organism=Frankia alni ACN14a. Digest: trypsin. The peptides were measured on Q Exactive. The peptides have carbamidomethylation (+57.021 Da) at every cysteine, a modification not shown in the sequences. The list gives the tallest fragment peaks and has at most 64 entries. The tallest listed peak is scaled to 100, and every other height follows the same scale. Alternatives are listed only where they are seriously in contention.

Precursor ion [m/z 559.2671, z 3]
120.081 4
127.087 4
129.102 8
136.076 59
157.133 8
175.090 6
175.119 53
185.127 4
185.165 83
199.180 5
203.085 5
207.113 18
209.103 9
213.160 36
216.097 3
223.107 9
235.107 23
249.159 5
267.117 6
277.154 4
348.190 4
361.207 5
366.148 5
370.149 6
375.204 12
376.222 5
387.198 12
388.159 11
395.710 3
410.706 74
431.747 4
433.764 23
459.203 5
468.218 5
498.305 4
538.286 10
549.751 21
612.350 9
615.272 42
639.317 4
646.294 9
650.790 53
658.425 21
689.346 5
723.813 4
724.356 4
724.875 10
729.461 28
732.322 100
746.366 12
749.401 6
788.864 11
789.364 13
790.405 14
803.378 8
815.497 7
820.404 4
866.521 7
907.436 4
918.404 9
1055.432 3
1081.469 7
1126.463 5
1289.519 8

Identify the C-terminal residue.
Arginine (R).

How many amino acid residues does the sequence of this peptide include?
Residues: 14.

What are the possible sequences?
VLYAMYDGGYRPDR (99%)

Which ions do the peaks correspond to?
imm Y 136.076; internal AM-CO 175.090; y_1 175.119; a_2 185.165; internal AM 203.085; internal YA-CO 207.113; b_2 213.160; internal YA 235.107; internal LY-CO 249.159; internal LY 277.154; internal LYA 348.190; internal YAM 366.148; b_3 376.222; y_3 387.198; y_7^2 410.706; y_8^2 468.218; y_9^2 549.751; y_10^2 615.272; y_11^2 650.790; y_12-NH3^2 723.813; y_12^2 732.322; y_13^2 788.864; y_13^2 13C 789.364; y_7-NH3 803.378; y_7 820.404; y_8-NH3 918.404; y_9-NH3 1081.469

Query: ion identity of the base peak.
Identity of m/z 732.322: y_12^2 - the last 12 residues (YAMYDGGYRPDR), charge 2+.

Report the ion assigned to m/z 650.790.
m/z 650.790 corresponds to y_11^2, i.e. the last 11 residues (AMYDGGYRPDR), charge 2+.